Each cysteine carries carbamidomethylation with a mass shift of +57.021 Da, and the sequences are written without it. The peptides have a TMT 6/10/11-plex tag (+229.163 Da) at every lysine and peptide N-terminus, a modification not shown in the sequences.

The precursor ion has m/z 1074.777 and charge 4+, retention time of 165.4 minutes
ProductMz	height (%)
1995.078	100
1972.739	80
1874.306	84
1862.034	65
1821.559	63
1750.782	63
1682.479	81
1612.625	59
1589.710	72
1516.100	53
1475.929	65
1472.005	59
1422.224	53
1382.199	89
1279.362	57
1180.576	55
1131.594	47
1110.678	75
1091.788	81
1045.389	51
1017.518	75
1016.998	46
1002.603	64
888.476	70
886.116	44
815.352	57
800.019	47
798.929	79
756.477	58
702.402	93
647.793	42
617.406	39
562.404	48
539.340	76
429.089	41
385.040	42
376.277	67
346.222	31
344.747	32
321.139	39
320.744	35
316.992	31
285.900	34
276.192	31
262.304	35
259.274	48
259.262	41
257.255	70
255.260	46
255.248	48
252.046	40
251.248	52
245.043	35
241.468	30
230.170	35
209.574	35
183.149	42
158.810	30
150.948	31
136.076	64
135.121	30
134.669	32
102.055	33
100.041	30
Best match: IRPSQVTVEEGNGYTLTCEADGDPSPLYEWYYK
Reliability: very likely, 90%
Mods: only the fixed ones; Formula: C187[13C]8H289N43[15N]2O62S; Calculated mass: 4295.0775 Da; Share of listed intensity explained: 21%; Measured neutral mass: 4295.079 Da; Residues the ladder does not order: I1-V8, E9-G13, Y14-L27
Identified fragments: 702.402 = y3 | 798.929 = b13++ | 539.340 = y2 | 1017.518 = y5 | 1110.678 = b8 | 888.476 = y4 | 376.277 = y1 | 136.076 = imm. Y | 1180.576 = y6 | 230.170 = cleaved tag | 102.055 = imm. E

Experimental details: Source species: Mytilus galloprovincialis. The sample: material: oocytes; multiplexed conditions: seawater control, DMSO 1.5 M, ethylene glycol 1.5 M, each cryoprotectant with flash freezing or monitored slow freezing; fraction: 4. Cleaved with trypsin. Instrument = LTQ Orbitrap Elite.